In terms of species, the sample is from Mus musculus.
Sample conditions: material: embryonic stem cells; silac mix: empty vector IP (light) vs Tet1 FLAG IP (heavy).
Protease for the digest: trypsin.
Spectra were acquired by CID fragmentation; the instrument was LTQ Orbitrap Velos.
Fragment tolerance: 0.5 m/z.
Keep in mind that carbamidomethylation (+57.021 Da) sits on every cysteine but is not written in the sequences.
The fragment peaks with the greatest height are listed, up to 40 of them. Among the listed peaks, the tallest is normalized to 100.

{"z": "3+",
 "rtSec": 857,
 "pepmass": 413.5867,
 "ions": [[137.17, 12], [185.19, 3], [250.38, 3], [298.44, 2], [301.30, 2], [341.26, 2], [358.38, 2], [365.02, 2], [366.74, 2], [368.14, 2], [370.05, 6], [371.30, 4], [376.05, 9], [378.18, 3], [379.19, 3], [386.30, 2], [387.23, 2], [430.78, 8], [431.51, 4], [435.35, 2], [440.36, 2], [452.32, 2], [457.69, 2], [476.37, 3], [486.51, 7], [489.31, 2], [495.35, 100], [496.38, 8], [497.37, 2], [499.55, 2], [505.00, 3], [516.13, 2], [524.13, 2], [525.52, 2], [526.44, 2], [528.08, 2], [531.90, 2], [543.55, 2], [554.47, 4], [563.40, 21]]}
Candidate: not identified
Measured neutral mass: 1237.738 Da